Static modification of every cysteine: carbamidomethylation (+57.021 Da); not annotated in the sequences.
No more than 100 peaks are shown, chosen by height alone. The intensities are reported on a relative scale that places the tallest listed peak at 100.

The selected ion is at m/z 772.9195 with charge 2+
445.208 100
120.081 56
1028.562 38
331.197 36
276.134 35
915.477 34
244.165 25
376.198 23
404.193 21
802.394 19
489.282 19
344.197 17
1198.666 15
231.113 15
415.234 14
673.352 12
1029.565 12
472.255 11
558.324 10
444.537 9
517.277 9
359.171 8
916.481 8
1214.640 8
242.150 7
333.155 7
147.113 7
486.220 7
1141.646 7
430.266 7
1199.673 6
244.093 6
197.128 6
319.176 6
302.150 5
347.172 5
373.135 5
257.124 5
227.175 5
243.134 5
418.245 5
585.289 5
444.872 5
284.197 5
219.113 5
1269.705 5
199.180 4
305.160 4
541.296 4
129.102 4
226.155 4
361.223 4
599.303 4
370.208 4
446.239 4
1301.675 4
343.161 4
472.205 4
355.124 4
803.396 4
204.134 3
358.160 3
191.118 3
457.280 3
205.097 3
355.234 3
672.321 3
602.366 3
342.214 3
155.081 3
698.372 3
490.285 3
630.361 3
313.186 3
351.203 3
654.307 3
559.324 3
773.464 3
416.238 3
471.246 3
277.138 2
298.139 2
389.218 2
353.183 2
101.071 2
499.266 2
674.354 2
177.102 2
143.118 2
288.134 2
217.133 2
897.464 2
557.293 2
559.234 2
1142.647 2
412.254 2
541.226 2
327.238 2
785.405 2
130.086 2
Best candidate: AGFAGIILEDQVSPK (50%); else AGFAGILLEDQVSPK (50%)
Mass alone cannot separate the I and L versions.
Observed mass: 1543.824 Da
Fragment annotation, taking the likeliest candidate: y1 = 147.113; y2 = 244.165; y3 = 331.197; y4 = 430.266; y5 = 558.324; y6 = 673.352; y7 = 802.394; y8 = 915.477; y9 = 1028.562; y10 = 1141.646; y11 = 1198.666; y12 = 1269.705; b3 = 276.134; b4 = 347.172; b5 = 404.193; b6 = 517.277; b7 = 630.361; b12 = 1214.640; b13 = 1301.675; y1-H2O = 129.102; y1-NH3 = 130.086; y2-H2O = 226.155; y3-H2O = 313.186; y4-H2O = 412.254; y5-NH3 = 541.296; y8-H2O = 897.464; b6-H2O = 499.266; a2 = 101.071; a4 = 319.176; a5 = 376.198; a6 = 489.282; a7 = 602.366; internal GF-CO = 177.102; internal FA-CO = 191.118; internal II-CO = 199.180; internal GF = 205.097; internal FA = 219.113; internal II = 227.175; internal AGI = 242.150; internal LE = 243.134; internal DQ = 244.093; internal GII = 284.197; internal GFAG = 333.155; internal DQV = 343.161; internal EDQ-H2O = 355.124; internal AGII = 355.234; internal LED = 358.160; internal EDQ = 373.135; internal FAGI = 389.218; internal ILED = 471.246; internal EDQV = 472.205; internal LEDQ = 486.220; imm(F) = 120.081; b3 isotope = 277.138; a6 isotope = 490.285; y5 isotope = 559.324; y6 isotope = 674.354; y7 isotope = 803.396; y8 isotope = 916.481; y9 isotope = 1029.565; y10 isotope = 1142.647; y11 isotope = 1199.673

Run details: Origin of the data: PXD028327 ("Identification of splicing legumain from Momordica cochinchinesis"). This sample is of Momordica cochinchinensis origin. Recorded for this sample: material: seed; extract: purified legumain fraction, SDS-PAGE gel band. The peptides come from proteins digested with trypsin. These are HCD spectra acquired on LTQ Orbitrap Elite.